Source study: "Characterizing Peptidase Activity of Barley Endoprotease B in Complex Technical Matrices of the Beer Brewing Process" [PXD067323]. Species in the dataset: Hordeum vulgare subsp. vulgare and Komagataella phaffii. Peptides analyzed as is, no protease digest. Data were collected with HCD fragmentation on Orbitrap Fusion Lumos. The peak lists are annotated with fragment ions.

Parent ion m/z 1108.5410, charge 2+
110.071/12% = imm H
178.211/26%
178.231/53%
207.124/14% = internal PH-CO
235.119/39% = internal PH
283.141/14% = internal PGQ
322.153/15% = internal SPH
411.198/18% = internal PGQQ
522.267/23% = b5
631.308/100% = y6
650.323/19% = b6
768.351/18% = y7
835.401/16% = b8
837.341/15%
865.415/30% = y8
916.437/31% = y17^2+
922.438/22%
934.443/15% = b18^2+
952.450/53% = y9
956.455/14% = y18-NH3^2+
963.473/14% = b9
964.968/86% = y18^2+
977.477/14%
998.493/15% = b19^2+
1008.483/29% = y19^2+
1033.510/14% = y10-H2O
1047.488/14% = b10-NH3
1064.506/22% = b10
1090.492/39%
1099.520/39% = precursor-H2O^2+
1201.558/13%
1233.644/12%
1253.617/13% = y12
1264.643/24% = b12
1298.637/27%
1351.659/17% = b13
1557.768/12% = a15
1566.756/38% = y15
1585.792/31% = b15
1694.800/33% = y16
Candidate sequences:
1) TVSPHQGQQTTVSPHPGQQTT | 99%
Modifications: none; Formula: C92H146N30O34; Mass error: +2.6 ppm; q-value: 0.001; Measured neutral mass: 2215.067 Da; Order taken from the database: T1-V2, G7-Q8, T11-V12, P16-Q18